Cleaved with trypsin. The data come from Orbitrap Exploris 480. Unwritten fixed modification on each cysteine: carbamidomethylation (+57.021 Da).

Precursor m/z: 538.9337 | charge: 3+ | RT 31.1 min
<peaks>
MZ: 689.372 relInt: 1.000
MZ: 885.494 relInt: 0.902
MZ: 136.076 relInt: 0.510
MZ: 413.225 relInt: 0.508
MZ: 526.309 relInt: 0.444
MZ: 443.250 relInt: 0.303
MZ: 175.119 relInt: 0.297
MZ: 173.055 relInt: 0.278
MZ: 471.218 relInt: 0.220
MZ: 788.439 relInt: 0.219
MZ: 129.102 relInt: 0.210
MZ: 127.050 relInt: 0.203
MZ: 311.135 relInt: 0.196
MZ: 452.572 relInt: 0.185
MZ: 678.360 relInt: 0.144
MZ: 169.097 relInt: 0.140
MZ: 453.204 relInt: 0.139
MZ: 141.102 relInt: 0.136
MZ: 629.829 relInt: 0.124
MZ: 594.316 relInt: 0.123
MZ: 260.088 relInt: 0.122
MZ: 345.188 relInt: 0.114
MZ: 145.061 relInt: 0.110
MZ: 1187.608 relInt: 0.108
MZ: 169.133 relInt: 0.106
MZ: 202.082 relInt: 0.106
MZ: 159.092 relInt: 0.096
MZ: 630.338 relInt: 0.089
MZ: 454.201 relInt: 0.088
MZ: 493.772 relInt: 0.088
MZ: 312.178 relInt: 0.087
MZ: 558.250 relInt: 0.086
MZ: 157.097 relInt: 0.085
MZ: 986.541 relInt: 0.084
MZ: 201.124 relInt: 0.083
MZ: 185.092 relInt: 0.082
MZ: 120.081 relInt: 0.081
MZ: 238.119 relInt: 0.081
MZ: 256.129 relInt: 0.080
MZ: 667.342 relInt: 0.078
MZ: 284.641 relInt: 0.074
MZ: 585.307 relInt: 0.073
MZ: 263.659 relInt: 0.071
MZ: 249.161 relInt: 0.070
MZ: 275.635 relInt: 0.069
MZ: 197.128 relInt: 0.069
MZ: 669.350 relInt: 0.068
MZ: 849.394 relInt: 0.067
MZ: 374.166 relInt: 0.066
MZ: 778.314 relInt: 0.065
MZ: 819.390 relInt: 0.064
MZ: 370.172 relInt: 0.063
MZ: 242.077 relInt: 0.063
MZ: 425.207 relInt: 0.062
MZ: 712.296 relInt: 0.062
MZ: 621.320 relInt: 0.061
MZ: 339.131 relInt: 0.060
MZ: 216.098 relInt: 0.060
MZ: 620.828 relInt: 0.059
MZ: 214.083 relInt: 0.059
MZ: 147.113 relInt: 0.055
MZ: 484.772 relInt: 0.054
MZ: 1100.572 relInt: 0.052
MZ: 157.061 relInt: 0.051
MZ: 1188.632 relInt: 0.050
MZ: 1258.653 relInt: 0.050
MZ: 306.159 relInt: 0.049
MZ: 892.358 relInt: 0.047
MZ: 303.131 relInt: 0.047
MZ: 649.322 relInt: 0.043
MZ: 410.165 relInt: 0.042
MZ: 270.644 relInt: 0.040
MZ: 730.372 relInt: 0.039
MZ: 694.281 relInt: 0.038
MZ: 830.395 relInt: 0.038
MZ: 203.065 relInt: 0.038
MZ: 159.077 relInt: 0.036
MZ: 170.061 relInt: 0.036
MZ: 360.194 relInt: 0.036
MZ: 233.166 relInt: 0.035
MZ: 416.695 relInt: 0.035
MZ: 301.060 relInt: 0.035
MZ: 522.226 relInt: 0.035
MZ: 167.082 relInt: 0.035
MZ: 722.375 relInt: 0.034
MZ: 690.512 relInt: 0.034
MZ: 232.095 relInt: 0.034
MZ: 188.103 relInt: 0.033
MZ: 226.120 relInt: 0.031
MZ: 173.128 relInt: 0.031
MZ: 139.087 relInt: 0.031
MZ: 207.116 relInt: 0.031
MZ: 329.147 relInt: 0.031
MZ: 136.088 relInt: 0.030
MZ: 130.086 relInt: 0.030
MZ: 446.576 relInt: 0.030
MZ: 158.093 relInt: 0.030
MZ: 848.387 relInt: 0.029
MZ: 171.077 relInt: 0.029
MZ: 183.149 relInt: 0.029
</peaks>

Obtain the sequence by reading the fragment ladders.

The precursor at m/z 538.9337 with charge 3+ has a neutral mass of 1613.779 Da.

y fragments, read from the C-terminus, starting with one water and one proton (19.018):
y1 175.119: +156.101 = R
y2 312.178: +137.059 = H
y3 413.225: +101.047 = T
y4 526.309: +113.084 = L/I
y5 689.372: +163.063 = Y
y6 788.439: +99.067 = V
y7 885.494: +97.055 = P
y8 986.541: +101.047 = T
y9 1100.572: +114.031 = N
y10 1187.608: +87.036 = S
y11 1258.653: +71.045 = A
From the last y ion up to MH+: 356.13 = an unresolved gap

Series: b; read from: N-terminus; start: a proton (1.007):
b2 173.055: +172.048 = a gap (could be D + G, in either order)
b3 260.088: +87.033 = S

b 260.088 plus y 1258.653 differs from the neutral mass plus two protons by 97.05 = P

Partial sequence: {172.048}SPASNTPVYLTHR. L is written for L/I.

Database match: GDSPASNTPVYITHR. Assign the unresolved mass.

172.048 = GD (calculated 172.048)
The peptide's calculated mass is 1613.780 Da.

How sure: 99%
What each peak is: 175.119 y1+, 312.178 y2+, 413.225 y3+, 207.116 y3++, 526.309 y4+, 263.659 y4++, 689.372 y5+, 345.188 y5++, 788.439 y6+, 885.494 y7+, 443.250 y7++, 986.541 y8+, 493.772 y8++, 1100.572 y9+, 1187.608 y10+, 594.316 y10++, 1258.653 y11+, 629.829 y11++, 678.360 y12++, 452.572 y12+++, 173.055 b2+, 260.088 b3+, 158.093 y1-NH3+, 484.772 y8-H2O++, 585.307 y10-H2O++, 620.828 y11-H2O++, 621.320 y11-NH3++, 669.350 y12-H2O++, 242.077 b3-H2O+, 339.131 b4-H2O+, 410.165 b5-H2O+, 712.296 b8-H2O+, 145.061 a2+, 232.095 a3+, 141.102 internal PA-CO, 157.097 internal SP-CO, 159.077 internal AS, 167.082 internal SP-H2O, 169.097 internal PA, 169.133 internal PV-CO, 185.092 internal SP, 188.103 internal NT-CO, 197.128 internal PV, 202.082 internal SN, 203.065 internal DS, 216.098 internal NT, 238.119 internal SPA-H2O, 256.129 internal SPA, 303.131 internal SNT, 360.194 internal PVY, 370.172 internal PASN, 374.166 internal ASNT, 471.218 internal PASNT, 136.076 Imm-Y